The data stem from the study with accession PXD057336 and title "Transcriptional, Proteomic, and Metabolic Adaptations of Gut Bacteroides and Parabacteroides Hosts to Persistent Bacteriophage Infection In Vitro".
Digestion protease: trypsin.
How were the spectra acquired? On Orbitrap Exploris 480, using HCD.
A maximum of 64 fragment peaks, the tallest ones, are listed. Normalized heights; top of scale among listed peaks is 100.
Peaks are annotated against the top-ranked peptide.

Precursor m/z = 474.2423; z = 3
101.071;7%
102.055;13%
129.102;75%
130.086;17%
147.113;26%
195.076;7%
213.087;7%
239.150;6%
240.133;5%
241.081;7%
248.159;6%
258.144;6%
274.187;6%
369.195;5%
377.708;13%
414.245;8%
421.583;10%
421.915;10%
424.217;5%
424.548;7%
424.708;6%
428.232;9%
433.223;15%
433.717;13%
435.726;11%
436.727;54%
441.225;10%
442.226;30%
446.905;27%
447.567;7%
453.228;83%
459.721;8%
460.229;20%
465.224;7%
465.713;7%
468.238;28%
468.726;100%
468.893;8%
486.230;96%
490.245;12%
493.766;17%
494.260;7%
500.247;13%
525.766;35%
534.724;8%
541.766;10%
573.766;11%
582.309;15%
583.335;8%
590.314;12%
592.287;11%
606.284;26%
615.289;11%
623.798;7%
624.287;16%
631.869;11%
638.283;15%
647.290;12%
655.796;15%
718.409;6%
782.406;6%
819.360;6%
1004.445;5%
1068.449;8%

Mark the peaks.
y1 +K (147.11) | y2 +T (248.16) | y5 +DVQ (590.31) | y6 +K (718.41) | y7^2 +M[Oxidation] (433.22) | y8^2 +N (490.25) | y9^2 +A (525.77) | y10^2 +I (582.31) | b4 (442.23) | y1-H2O (129.10) | y1-NH3 (130.09) | y7-NH3^2 (424.71) | y9-CH4SO^2 (493.77) | b2-NH3 (241.08) | b4-H2O (424.22) | a1 (101.07) | parent-H2O^3 (468.24) | Imm-E (102.06)

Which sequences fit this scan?
QEIANM[Oxidation]KDVQTK
Conf.: 99%

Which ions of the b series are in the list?
b4.